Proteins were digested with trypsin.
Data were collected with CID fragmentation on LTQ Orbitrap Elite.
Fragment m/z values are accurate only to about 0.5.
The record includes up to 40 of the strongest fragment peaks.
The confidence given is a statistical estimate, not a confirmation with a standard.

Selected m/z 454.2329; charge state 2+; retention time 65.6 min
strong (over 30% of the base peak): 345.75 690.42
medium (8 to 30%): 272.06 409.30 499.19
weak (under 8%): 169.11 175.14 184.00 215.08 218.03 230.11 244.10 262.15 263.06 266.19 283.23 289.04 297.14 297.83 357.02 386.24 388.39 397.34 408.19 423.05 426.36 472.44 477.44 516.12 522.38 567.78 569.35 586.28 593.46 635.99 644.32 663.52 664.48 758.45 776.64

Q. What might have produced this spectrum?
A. GC[Carbamidomethyl]PAIHPR
How sure: firm, 99%

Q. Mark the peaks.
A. y1 175.14, y2 272.06, y3 409.30, y4 522.38, y5 593.46, y6 690.42, y6 2+ 345.75, b2 218.03, b4 386.24, b5 499.19, b3-H2O 297.14

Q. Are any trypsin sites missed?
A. Zero missed sites.

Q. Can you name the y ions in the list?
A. y1, y2, y3, y4, y5 and y6.